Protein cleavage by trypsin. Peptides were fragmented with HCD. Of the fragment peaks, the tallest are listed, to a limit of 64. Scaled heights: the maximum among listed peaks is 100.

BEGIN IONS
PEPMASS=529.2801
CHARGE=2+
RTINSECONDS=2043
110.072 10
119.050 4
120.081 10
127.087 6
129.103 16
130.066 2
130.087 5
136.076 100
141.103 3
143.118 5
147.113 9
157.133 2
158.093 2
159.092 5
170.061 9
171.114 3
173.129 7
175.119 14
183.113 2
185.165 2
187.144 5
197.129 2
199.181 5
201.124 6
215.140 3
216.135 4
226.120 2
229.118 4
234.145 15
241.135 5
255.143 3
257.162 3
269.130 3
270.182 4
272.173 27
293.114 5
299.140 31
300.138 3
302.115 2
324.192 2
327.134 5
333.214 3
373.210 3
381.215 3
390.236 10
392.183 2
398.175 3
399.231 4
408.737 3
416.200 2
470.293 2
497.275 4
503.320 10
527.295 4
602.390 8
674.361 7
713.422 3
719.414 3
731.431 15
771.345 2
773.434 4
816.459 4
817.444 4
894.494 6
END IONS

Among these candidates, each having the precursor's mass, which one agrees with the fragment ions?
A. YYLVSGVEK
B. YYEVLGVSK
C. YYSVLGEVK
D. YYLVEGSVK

B, which is YYEVLGVSK. Series b and y, matched ions: 4 for A, 9 for B, 4 for C and 6 for D.

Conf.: firm, 99%
Ion assignments: y1-H2O+ at 129.10, y1-NH3+ at 130.09, imm. Y at 136.08, LG-CO internal at 143.12, y1+ at 147.11, LG internal at 171.11, EV-CO internal at 201.12, y2-H2O+ at 216.14, EV internal at 229.12, y2+ at 234.15, VLG internal at 270.18, YE internal at 293.11, a2+ at 299.14, b2+ at 327.13, y3+ at 333.21, y4-NH3+ at 373.21, y4+ at 390.24, YEV internal at 392.18, y5+ at 503.32, y6+ at 602.39, y7-H2O+ at 713.42, y7+ at 731.43, y8+ at 894.49